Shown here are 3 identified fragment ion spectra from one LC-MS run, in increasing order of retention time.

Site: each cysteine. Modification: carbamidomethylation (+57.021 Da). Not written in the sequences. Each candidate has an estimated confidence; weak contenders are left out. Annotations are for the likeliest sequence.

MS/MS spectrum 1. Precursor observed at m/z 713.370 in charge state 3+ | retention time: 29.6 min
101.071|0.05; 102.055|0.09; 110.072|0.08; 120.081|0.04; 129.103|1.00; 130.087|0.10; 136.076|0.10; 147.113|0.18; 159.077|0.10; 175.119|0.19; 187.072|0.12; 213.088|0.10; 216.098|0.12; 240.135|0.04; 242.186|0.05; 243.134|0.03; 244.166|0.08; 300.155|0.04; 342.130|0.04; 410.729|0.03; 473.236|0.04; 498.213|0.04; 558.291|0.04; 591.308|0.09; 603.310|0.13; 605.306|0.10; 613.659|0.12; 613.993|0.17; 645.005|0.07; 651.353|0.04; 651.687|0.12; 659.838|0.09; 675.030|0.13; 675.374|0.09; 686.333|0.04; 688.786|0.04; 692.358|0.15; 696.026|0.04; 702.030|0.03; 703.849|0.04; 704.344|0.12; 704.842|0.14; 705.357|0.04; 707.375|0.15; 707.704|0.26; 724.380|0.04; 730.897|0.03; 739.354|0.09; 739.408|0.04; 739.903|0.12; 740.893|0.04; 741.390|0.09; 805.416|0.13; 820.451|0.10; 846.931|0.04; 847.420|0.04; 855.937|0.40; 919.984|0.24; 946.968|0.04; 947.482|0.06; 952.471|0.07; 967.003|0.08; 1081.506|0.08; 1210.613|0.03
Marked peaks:
y1 +K	147.113
y6	591.308
y7 +T	692.358
y8 +K	820.451
y8^2	410.729
y12^2	603.310
y14^2 +FK	740.893
y16^2 +TE	855.937
y17^2 +K	919.984
y17^3	613.659
y18^3 +L	651.353
y19^3 +A	675.030
b2 +DA	187.072
b3 +L	300.155
b7	805.416
b12^2	659.838
b18^2	946.968
y1-H2O	129.103
y1-NH3	130.087
y16-H2O^2	846.931
y16-NH3^2	847.420
a2	159.077
precursor-H2O^3	707.375
precursor-NH3^3	707.704
imm(E)	102.055
imm(F)	120.081
y17^3+i	613.993
Suggested sequence: DALKTEFKANAEKTSGSNVK
Chance of being right: 90%
Competing matches: nothing close
Theoretical neutral mass: 2137.1015 Da | Source protein: ATP synthase F(1) complex subunit epsilon, mitochondrial (ATP5F1E, P56381) | Protein positions: 25-44

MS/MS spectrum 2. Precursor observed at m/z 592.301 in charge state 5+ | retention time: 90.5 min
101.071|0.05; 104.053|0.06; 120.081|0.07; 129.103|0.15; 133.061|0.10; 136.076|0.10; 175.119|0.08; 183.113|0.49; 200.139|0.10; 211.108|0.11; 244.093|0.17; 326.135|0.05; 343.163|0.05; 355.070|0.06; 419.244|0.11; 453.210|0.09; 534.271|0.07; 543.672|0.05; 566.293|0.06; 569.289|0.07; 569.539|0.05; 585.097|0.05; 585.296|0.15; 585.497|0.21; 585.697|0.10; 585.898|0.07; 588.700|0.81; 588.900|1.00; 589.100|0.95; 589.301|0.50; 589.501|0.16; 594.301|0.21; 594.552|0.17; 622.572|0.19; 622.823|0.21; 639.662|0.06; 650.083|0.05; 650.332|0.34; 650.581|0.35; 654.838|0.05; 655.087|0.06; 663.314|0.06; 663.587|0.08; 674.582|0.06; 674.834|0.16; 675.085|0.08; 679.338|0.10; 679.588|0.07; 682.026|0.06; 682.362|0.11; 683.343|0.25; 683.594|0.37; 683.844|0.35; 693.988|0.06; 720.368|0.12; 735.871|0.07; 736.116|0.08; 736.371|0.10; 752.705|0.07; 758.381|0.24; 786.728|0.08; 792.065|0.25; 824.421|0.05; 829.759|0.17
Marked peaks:
y1 +R	175.119
y3 +IM	419.244
y4 +D	534.271
y5 +E	663.314
y17^3	682.026
y18^3 +D	720.368
y19^3 +N	758.381
y20^3 +T	792.065
y21^3 +L	829.759
b3 +QVD	343.163
b2-NH3	211.108
b3-NH3	326.135
b4-H2O	453.210
b5-H2O	566.293
a1	101.071
a2	200.139
precursor-H2O^5	588.700
precursor-NH3^5	588.900
imm(M)	104.053
precursor-NH3^5+i	589.100
precursor-NH3^5+2i	589.301
precursor-NH3^5+3i	589.501
y17^3+i	682.362
Suggested sequence: QVDQLTNDKARVEVERDNLAEDIMR
Chance of being right: 90%
Competing matches: nothing close
Theoretical neutral mass: 2956.4672 Da | Source protein: Vimentin (VIM, P08670) | Protein positions: 160-184

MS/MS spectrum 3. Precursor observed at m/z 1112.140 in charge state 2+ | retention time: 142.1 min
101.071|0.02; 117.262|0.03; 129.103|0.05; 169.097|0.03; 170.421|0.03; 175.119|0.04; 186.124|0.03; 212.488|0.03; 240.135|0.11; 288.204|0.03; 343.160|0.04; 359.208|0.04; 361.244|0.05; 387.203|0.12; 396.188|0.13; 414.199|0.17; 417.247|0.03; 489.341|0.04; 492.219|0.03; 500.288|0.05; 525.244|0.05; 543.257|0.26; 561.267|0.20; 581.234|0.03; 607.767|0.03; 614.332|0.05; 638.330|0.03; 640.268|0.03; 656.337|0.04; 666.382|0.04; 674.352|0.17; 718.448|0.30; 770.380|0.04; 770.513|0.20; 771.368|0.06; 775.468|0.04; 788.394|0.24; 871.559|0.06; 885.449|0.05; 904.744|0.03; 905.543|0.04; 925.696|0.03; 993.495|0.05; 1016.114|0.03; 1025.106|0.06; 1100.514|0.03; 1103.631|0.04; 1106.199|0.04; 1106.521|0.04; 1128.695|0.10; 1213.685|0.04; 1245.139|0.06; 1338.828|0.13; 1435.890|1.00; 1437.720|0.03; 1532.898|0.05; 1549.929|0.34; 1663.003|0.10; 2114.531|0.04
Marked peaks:
y3 +LTK	361.244
y4 +K	489.341
y7 +PAL	770.513
y8 +T	871.559
y11 +GTV	1128.695
y13 +PI	1338.828
y14 +P	1435.890
y14^2	718.448
y15 +N	1549.929
y15^2	775.468
y16 +I	1663.003
y17^2 +F	905.543
y20^2 +PAA	1025.106
b4	343.160
b5 +A	414.199
b6 +F	561.267
b7 +I	674.352
b8 +N	788.394
b9 +P	885.449
y1-H2O	129.103
y15-NH3	1532.898
y20-H2O^2	1016.114
b5-H2O	396.188
b6-H2O	543.257
b7-H2O	656.337
b8-H2O	770.380
b8-NH3	771.368
precursor-NH3^2	1103.631
int. PA	169.097
int. PAA	240.135
int. PAAF	387.203
int. PAAFI	500.288
int. PAAFIN	614.332
Suggested sequence: SSPAAFINPPIGTVTPALKLTK
Chance of being right: 99%
Competing matches: nothing close
Theoretical neutral mass: 2222.2675 Da | Source protein: Polymerase delta-interacting protein 3 (POLDIP3, Q9BY77) | Protein positions: 126-147

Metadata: Origin (species): Homo sapiens. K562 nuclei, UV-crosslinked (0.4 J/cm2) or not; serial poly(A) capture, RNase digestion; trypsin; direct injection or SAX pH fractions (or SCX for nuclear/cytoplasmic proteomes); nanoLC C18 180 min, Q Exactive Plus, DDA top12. Sample details: strain: K562; material: nuclear fraction; extract: total protein; method: nanoLC-MS/MS Q Exactive Plus, data-dependent. Protease for the digest: trypsin. Spectra were acquired by HCD fragmentation.